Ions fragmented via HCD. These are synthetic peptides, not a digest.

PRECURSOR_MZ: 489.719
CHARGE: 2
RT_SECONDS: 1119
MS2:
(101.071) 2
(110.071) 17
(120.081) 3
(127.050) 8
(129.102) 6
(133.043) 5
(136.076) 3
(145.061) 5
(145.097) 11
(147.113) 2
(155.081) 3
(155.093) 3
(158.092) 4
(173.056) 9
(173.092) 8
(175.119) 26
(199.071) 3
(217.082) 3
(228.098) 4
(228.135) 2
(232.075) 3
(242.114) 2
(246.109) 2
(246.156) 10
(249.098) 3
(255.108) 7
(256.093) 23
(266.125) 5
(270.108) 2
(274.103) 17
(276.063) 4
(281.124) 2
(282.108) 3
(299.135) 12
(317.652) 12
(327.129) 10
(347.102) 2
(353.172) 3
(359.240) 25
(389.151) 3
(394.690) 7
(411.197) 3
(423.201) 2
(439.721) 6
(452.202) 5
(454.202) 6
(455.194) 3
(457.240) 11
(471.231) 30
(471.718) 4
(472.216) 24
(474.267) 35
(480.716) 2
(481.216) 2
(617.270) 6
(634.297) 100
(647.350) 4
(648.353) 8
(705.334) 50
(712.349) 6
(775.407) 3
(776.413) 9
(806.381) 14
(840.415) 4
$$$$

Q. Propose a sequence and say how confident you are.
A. GDTAC[+57.0215]DLAR, very high

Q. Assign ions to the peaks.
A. immonium C(cam) 133.043; a2 145.061; int(TA-CO) 145.097; int(TA-H2O) 155.081; y1-NH3 158.092; b2 173.056; int(TA) 173.092; y1 175.119; int(DT-H2O) 199.071; int(DT) 217.082; int(AC[+57.0215]) 232.075; a3 246.109; y2 246.156; b3-H2O 256.093; b3 274.103; int(C[+57.0215]D) 276.063; y5++ 317.652; b4-H2O 327.129; int(AC[+57.0215]D) 347.102; y6++ 353.172; y3 359.240; int(C[+57.0215]DL) 389.151; y7-H2O++ 394.690; y8-H2O++ 452.202; y4-NH3 457.240; y4 474.267; precursor-H2O++ 480.716; precursor-H2O++ isotope 481.216; y5-NH3 617.270; y5 634.297; y6 705.334; y7 806.381